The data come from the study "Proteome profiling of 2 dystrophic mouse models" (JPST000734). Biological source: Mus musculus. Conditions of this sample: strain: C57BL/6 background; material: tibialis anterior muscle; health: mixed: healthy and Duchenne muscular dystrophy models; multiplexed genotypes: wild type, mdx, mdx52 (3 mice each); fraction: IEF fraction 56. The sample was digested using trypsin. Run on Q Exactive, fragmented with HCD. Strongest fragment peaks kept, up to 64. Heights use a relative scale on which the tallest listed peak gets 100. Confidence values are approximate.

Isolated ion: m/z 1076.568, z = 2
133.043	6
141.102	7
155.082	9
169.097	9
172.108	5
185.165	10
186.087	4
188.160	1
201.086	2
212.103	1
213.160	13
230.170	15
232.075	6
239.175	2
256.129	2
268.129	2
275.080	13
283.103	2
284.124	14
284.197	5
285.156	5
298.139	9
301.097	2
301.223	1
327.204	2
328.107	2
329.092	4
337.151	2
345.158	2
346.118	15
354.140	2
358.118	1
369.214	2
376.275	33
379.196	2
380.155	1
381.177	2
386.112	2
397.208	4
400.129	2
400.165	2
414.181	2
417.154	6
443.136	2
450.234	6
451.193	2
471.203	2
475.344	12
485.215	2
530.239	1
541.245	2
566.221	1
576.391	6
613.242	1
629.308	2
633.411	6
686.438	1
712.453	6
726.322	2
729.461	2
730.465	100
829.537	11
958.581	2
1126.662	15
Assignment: VLAC(cam)NAGGPGEPAEVPGTVK(tmt), 99%
Modifications: carbamidomethylation on C4 and a TMT 6/10/11-plex tag on K20
Chemical formula: C90[13C]4H155N24[15N]O30S
Calculated monoisotopic mass: 2151.1197 Da
Matched intensity: 84%
Backbone bonds with an ion: 11 of 19
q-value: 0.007
Precursor neutral mass: 2151.121 Da
Residues whose order the peaks leave open: V1-L2, C4-A6, G7-E11, P12-A13
Annotated peaks:
133.043	6 [immonium C(cam)]
141.102	7 [int(PA-28)]
155.082	9 [int(GP)]
169.097	9 [int(PA)]
172.108	5 [unknown]
185.165	10 [a2]
186.087	4 [int(NA)]
188.160	1 [unknown]
201.086	2 [int(AE)]
212.103	1 [int(GGP)]
213.160	13 [b2]
230.170	15 [whole tag]
232.075	6 [int(AC(cam))]
239.175	2 [unknown]
256.129	2 [int(PGT)]
268.129	2 [unknown]
275.080	13 [int(C(cam)N)]
283.103	2 [unknown]
284.124	14 [int(PGE)]
284.197	5 [b3]
285.156	5 [unknown]
298.139	9 [int(EPA)]
301.097	2 [unknown]
301.223	1 [unknown]
327.204	2 [unknown]
328.107	2 [unknown]
329.092	4 [unknown]
337.151	2 [unknown]
345.158	2 [int(LAC(cam))]
346.118	15 [int(AC(cam)N)]
354.140	2 [unknown]
358.118	1 [unknown]
369.214	2 [unknown]
376.275	33 [y1]
379.196	2 [unknown]
380.155	1 [unknown]
381.177	2 [int(PGEP)]
386.112	2 [unknown]
397.208	4 [int(PAEV)]
400.129	2 [unknown]
400.165	2 [unknown]
414.181	2 [unknown]
417.154	6 [int(AC(cam)NA)]
443.136	2 [unknown]
450.234	6 [unknown]
451.193	2 [unknown]
471.203	2 [unknown]
475.344	12 [y2]
485.215	2 [unknown]
530.239	1 [unknown]
541.245	2 [b5-17]
566.221	1 [unknown]
576.391	6 [y3]
613.242	1 [unknown]
629.308	2 [b6]
633.411	6 [y4]
686.438	1 [unknown]
712.453	6 [y5-18]
726.322	2 [b8-17]
729.461	2 [unknown]
730.465	100 [y5]
829.537	11 [y6]
958.581	2 [y7]
1126.662	15 [y9]